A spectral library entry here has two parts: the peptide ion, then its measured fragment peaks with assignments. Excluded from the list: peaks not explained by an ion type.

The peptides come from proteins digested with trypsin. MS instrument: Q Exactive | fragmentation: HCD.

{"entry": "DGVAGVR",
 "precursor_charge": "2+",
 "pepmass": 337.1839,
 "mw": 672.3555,
 "ions": [[72.081, 1.000, "imm. V"], [402.244, 0.969, "y4"], [143.117, 0.241, "internal VA-28"], [331.207, 0.239, "y3"], [175.118, 0.126, "y1"], [173.055, 0.107, "b2"], [272.123, 0.105, "b3"], [244.128, 0.083, "a3"], [501.310, 0.081, "y5"], [129.102, 0.079, "internal GV-28"], [171.112, 0.068, "internal VA"], [145.060, 0.060, "a2"], [88.039, 0.050, "a1"], [385.217, 0.034, "y4-17"], [157.096, 0.033, "internal GV"], [158.091, 0.030, "y1-17"], [251.160, 0.026, "y5(2+)"], [254.112, 0.024, "b3-18"], [558.329, 0.020, "y6"], [228.133, 0.012, "internal GVA"], [314.181, 0.012, "y3-17"]]}
Confidence: 0.98

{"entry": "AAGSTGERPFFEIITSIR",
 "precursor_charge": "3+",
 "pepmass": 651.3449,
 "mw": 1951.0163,
 "ions": [[905.474, 1.000, "y16(2+)"], [833.448, 0.372, "y14(2+)"], [782.924, 0.365, "y13(2+)"], [589.364, 0.257, "y5"], [476.281, 0.243, "y4"], [876.964, 0.194, "y15(2+)"], [143.081, 0.191, "b2"], [702.449, 0.146, "y6"], [175.118, 0.091, "y1"], [940.993, 0.088, "y17(2+)"], [200.102, 0.087, "b3"], [896.471, 0.076, "y16-18(2+)"], [1250.576, 0.063, "b12"], [831.491, 0.062, "y7"], [375.234, 0.061, "y3"], [215.138, 0.055, "internal IT"], [689.893, 0.046, "y11(2+)"], [287.134, 0.043, "b4"], [754.414, 0.043, "y12(2+)"], [1222.676, 0.042, "y10"], [625.789, 0.037, "b12(2+)"], [197.128, 0.033, "internal IT-18"], [978.560, 0.030, "y8"], [370.170, 0.026, "b5-18"], [269.124, 0.026, "b4-18"], [145.060, 0.025, "internal GS"], [824.443, 0.019, "y14-18(2+)"], [730.350, 0.018, "b8"]]}
Confidence: 0.99

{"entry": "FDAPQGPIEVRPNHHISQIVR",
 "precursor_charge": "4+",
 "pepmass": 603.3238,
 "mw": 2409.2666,
 "ions": [[926.515, 1.000, "y16(2+)"], [693.049, 0.979, "y18(3+)"], [263.101, 0.904, "b2"], [520.289, 0.649, "y18(4+) isotope"], [520.039, 0.644, "y18(4+)"], [618.012, 0.533, "y16(3+)"], [898.004, 0.337, "y15(2+)"], [226.118, 0.332, "internal PQ"], [235.107, 0.306, "a2"], [715.444, 0.231, "y6"], [990.543, 0.198, "y17(2+)"], [716.728, 0.194, "y19(3+)"], [728.414, 0.184, "y12(2+)"], [426.754, 0.179, "y7(2+)"], [334.138, 0.155, "b3"], [660.697, 0.155, "y17(3+)"], [599.005, 0.153, "y15(3+)"], [982.027, 0.108, "y17-17(2+)"], [792.937, 0.106, "y13(2+)"], [198.123, 0.095, "internal PQ-28"], [283.139, 0.095, "internal PQG"], [485.946, 0.091, "y12(3+)"], [918.002, 0.066, "y16-17(2+)"], [537.797, 0.064, "y19(4+)"], [175.118, 0.062, "y1"], [538.046, 0.056, "y19(4+) isotope"], [849.472, 0.052, "y14(2+)"], [679.381, 0.039, "y11(2+) isotope"], [678.880, 0.036, "y11(2+)"], [169.096, 0.033, "internal AP"], [852.498, 0.033, "y7"], [889.493, 0.031, "y15-17(2+)"], [1039.077, 0.031, "y18(2+)"], [515.328, 0.029, "y4"], [622.316, 0.027, "internal PQGPIE"], [354.176, 0.026, "internal APQG"]]}
Confidence: 0.99